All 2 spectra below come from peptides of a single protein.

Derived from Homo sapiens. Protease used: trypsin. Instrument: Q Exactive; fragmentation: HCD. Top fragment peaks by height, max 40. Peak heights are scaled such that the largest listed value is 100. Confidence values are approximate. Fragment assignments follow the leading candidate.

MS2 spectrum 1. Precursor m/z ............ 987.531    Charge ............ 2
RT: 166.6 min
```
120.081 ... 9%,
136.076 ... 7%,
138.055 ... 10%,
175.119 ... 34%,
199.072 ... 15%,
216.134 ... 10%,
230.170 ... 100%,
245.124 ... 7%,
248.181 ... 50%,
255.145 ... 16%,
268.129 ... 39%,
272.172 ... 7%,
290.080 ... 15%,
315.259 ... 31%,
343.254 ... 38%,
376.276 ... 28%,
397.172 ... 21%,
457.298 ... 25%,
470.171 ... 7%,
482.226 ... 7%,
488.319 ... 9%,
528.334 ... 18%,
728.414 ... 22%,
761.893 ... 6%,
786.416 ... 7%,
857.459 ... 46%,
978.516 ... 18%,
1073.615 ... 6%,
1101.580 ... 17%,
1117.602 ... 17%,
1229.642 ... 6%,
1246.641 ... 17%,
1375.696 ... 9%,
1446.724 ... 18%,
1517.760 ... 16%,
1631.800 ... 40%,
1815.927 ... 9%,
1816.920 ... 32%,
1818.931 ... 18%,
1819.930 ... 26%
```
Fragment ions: y1 +R = 175.119, y4 +LLS = 488.319, y9 = 1117.602, y10 +E = 1246.641, y11 +E = 1375.696, y12 +A = 1446.724, y13 +A = 1517.760, y14 +N = 1631.800, b1 +[+229.1629]-L = 343.254, b2 +N = 457.298, b3 +A = 528.334, b5 +AE = 728.414, b6 +E = 857.459, b8 +ML = 1101.580, b9 +Q = 1229.642, y2-NH3 = 245.124, a1 = 315.259, precursor-H2O 2+ = 978.516, cleaved tag = 230.170
Candidate: [+229.1629]-LNAAEEMLQQELLSR
Chance of being right: 99%

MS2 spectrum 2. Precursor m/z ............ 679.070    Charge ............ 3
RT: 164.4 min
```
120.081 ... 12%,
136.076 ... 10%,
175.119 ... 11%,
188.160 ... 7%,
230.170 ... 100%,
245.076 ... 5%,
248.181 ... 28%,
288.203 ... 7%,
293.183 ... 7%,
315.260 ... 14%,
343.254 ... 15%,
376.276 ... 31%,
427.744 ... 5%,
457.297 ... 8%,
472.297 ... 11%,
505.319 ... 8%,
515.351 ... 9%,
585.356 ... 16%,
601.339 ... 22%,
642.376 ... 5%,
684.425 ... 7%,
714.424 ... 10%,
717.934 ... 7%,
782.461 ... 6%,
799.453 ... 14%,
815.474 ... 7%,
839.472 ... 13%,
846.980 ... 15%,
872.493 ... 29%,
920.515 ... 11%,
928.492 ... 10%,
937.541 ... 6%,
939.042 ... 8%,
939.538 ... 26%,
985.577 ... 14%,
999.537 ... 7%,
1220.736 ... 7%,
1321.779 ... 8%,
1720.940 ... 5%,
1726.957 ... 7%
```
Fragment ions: y1 +K[+229.1629] = 376.276, y5 = 937.541, y8 +GLL = 1220.736, y9 +T = 1321.779, y10 2+ +L = 717.934, y11 2+ +E = 782.461, y12 2+ +E = 846.980, b1 +[+229.1629]-I = 343.254, b2 +E = 472.297, b3 +E = 601.339, b4 +L = 714.424, b5 +T = 815.474, b6 +G = 872.493, b7 +L = 985.577, y2-NH3 = 515.351, y5-NH3 = 920.515, a1 = 315.260, immonium Y = 136.076, cleaved tag = 230.170
Candidate: [+229.1629]-IEELTGLLNQYRK[+229.1629]
Chance of being right: 99%

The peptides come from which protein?
Liprin-beta-2 (PPFIBP2, Q8ND30).

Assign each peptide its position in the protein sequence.
LNAAEEMLQQELLSR (153-167), IEELTGLLNQYRK (300-312).

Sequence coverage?
The protein has 876 residues and they cover 28 of them (3%).